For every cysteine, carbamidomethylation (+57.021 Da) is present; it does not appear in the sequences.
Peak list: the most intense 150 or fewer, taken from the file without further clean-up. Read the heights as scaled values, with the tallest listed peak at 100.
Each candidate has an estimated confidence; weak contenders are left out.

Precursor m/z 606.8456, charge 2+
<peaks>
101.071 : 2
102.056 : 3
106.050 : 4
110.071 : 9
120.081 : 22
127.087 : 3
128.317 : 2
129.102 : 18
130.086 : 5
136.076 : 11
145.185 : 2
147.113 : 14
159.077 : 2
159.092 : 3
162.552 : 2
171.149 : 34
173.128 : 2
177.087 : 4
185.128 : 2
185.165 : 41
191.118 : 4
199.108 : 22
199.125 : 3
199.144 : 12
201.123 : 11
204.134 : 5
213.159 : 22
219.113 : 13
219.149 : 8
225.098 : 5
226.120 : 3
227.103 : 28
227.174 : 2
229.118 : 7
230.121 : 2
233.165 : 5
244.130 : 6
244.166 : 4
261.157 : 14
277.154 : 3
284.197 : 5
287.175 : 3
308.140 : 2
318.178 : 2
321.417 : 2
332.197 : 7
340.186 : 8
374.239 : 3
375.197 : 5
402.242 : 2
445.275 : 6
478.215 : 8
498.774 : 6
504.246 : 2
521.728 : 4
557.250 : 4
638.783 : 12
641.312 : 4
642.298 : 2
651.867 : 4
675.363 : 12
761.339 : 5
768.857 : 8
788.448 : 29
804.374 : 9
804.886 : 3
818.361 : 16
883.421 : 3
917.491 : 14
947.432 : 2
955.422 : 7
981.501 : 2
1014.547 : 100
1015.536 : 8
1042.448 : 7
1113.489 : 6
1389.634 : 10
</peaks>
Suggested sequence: VVPELTEALNK (99%)
Mods: none
Chemical formula: C54H93N13O18
Monoisotopic mass: 1211.6762 Da
Precursor mass error: +0.4 ppm
Matched intensity: 41%
Bonds covered: 8 of 10
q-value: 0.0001
Protein match: Electron transfer flavoprotein subunit alpha (etfa, Q7ZUS9)
Location: 323-333
Taxon: Danio rerio
Neutral mass: 1211.677 Da
Order not shown by the fragments: T6-E7
Marked peaks:
* 1014.547 = y_9
* 171.149 = a_2
* 788.448 = y_7
* 129.102 = y_1-H2O
* 917.491 = y_8
* 261.157 = y_2
* 147.113 = y_1
* 199.144 = b_2
* 675.363 = y_6
* 340.186 = PEL internal
* 498.774 = y_9-H2O^2
* 445.275 = y_4
* 244.130 = y_2-NH3
* 130.086 = y_1-NH3
* 641.312 = PELTEA internal
* 374.239 = y_3
* 102.056 = E immonium

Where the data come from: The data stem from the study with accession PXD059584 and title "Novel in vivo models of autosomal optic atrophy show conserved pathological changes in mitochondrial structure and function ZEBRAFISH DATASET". Origin (species): Danio rerio. 25 larval heads lysed in LYSE buffer with beads and sonication; iST kit (PreOmics) digestion; C18 nano-LC (Ultimate 3000 RSLCnano) on Q Exactive, HCD; MaxQuant label-free quantification. The sample: material: larval heads. Protease: trypsin. Instrument = Q Exactive. The peak lists were processed by MaxQuant, which moves fragments of known charge to their 1+ m/z.